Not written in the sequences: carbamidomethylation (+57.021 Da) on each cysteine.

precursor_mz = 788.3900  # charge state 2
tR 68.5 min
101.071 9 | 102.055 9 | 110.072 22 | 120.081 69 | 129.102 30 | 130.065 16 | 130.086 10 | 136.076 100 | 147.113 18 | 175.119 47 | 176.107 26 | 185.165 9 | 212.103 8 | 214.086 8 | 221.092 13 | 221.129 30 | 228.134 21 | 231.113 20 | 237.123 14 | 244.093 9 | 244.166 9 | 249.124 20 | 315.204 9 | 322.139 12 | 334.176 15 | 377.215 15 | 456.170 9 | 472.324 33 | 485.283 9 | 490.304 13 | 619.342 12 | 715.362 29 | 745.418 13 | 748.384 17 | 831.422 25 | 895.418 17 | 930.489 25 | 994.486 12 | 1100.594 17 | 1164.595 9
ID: FTYGLVM[+15.9949]EEITTR 99%
Elemental formula: C70H110N16O23S | Calculated monoisotopic mass: 1574.7650 Da | Error: +0.3 ppm | Neutral mass: 1574.765 Da
Ions assigned: 175.119 (y1), 377.215 (y3), 490.304 (y4), 619.342 (y5), 748.384 (y6), 895.418 (y7), 994.486 (y8), 1164.595 (y10), 249.124 (b2), 831.422 (y7-CH4SO), 930.489 (y8-CH4SO), 1100.594 (y10-CH4SO), 231.113 (b2-H2O), 221.129 (a2), 221.092 (YG internal), 322.139 (TYG internal), 334.176 (YGL internal), 102.055 (immonium E), 120.081 (immonium F), 136.076 (immonium Y)

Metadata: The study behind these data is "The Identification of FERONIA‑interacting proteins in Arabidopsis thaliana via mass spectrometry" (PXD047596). The material is from Arabidopsis thaliana. Proteolysis was carried out with trypsin. The fragmentation method was HCD, and the measurements were made on Q Exactive HF-X.